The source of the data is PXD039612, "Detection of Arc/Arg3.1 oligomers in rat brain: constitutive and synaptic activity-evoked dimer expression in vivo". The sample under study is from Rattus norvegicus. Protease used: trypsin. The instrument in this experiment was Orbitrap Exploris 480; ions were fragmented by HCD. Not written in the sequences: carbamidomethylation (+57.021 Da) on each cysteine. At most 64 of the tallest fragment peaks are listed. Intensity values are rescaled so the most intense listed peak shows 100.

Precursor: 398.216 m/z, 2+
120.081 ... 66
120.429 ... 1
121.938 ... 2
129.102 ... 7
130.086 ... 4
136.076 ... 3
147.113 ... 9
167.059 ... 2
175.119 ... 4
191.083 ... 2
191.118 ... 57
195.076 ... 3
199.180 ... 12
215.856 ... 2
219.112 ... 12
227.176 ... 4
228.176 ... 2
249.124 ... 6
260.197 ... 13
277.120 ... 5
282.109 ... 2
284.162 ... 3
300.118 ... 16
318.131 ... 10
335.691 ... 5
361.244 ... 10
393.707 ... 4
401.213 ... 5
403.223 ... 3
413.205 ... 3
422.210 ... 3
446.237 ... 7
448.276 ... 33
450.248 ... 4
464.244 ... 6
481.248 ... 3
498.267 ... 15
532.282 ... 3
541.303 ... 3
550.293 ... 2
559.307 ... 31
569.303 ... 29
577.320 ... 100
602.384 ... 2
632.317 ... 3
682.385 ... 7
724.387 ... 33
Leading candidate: AFESTLK (very strong)
Monoisotopic mass: 794.4174 Da; Intensity explained: 74%; Backbone bonds with an ion: 6 of 6; Order taken from the database: none
Fragment ions: 120.08 = Imm-F, 129.10 = y1-H2O, 130.09 = y1-NH3, 147.11 = y1, 191.12 = a2, 219.11 = b2, 249.12 = int. FE-CO, 260.20 = y2, 277.12 = int. FE, 300.12 = int. EST-H2O, 318.13 = int. EST, 361.24 = y3, 448.28 = y4, 559.31 = y5-H2O, 577.32 = y5, 724.39 = y6
Apparently also in the isolation window: IIAPPER, charge 2, m/z 398.24; its peaks: 175.12 = y1, 227.18 = b2, 401.21 = y3, 498.27 = y4, 569.30 = y5, 682.39 = y6